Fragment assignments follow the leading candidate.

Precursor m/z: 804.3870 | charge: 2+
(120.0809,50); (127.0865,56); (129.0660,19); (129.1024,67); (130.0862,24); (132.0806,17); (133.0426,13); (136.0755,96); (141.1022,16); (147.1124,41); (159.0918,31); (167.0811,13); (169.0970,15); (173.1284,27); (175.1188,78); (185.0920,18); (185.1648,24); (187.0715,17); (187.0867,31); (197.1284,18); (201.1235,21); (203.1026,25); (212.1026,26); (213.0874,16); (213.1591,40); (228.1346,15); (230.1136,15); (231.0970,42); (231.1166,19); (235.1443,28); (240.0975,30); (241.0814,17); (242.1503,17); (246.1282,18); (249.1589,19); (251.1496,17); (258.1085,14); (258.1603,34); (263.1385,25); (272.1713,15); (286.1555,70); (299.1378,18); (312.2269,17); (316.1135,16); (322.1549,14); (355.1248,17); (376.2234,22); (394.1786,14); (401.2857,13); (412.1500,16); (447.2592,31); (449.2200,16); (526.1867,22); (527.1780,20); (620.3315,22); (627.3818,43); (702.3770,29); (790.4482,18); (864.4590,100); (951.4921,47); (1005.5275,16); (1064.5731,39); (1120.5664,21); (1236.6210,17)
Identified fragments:
mz,ion
120.0809,imm F
175.1188,y1
230.1136,a2
240.0975,b2-18
241.0814,b2-17
258.1085,b2
355.1248,b3-17
412.1500,b4-17
526.1867,b5-18
527.1780,b5-17
620.3315,y6
864.4590,y8
951.4921,y9
1064.5731,y10
1236.6210,y12
Ranking:
- QENGDLSPFSGTSLR	very strong, 99%
PTMs: none; Chemical formula: C67H106N20O26; Monoisotopic mass: 1606.7587 Da; Precursor mass error: +0.5 ppm; Explained intensity: 28%; Bond coverage: 7 of 14; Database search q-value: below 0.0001; From protein: Isoform 2 of 1-phosphatidylinositol 4,5-bisphosphate phosphodiesterase gamma-1 (PLCG1, P19174-2); Observed mass: 1606.759 Da; Residues whose order the peaks leave open: Q1-E2, G4-D5, P8-F9, S10-L14
Another precursor seems to contribute: TEMQDNTYPEILR [z=2] - b2 231.0970, y3 401.2857, y5 627.3818, y6 790.4482, y9 1120.5664

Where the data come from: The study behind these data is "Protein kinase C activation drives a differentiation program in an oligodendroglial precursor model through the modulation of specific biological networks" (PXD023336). Sample source (organism): Homo sapiens. Experimental condition: strain: MO3.13 oligodendroglial cell line; material: cells; treatment: untreated control; medium: DMEM high glucose with 10% FBS. Enzyme used for proteolysis: trypsin. Fragment spectra were generated by HCD and measured on Q Exactive.